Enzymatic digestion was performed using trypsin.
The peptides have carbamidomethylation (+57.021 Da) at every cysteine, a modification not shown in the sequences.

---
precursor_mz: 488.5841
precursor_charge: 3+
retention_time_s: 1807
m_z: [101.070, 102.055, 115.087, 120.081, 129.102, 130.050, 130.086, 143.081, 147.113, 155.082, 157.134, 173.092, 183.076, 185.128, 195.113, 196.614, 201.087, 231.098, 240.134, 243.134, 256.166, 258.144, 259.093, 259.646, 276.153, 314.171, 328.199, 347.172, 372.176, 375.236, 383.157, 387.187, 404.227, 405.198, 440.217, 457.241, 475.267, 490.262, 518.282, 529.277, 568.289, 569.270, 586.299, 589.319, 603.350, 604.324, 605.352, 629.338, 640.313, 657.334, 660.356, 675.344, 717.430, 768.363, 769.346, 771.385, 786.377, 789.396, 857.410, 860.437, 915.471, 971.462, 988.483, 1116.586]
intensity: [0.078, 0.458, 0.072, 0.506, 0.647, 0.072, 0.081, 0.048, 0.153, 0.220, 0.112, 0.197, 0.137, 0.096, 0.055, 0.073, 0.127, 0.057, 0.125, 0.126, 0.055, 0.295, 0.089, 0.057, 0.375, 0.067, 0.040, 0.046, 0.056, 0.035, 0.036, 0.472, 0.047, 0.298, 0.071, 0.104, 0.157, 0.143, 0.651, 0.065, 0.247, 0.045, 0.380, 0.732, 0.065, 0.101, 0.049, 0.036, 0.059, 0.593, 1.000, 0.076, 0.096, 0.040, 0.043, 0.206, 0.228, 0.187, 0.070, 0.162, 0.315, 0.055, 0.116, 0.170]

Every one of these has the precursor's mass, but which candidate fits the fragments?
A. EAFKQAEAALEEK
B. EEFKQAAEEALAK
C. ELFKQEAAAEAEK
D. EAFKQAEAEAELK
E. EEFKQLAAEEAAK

A, peptide EAFKQAEAALEEK.

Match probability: 0.99
Fragment annotation: imm. Q at 101.070, a1 at 102.055, internal-AA-28 at 115.087, imm. F at 120.081, y1-18 at 129.102, y1-17 at 130.086, internal-AA at 143.081, y1 at 147.113, internal-AL-28 at 157.134, a2 at 173.092, b2-18 at 183.076, internal-AL at 185.128, b2 at 201.087, internal-LE at 243.134, internal-AAL at 256.166, y2-18 at 258.144, y4^2+ at 259.646, y2 at 276.153, internal-ALE at 314.171, internal-KQA at 328.199, y3-18 at 387.187, internal-FKQ at 404.227, y3 at 405.198, internal-KQAE at 457.241, internal-AFKQ at 475.267, y4 at 518.282, b5-18 at 586.299, y5 at 589.319, b6-18 at 657.334, y6 at 660.356, b6 at 675.344, y7-18 at 771.385, b7-18 at 786.377, y7 at 789.396, b8-18 at 857.410, y8 at 860.437, y9-17 at 971.462, y9 at 988.483, y10 at 1116.586
Probably mixed in: EEIIDTVR (2+), giving b2 at 259.093, b3 at 372.176, y3 at 375.236, y4 at 490.262, y5 at 603.350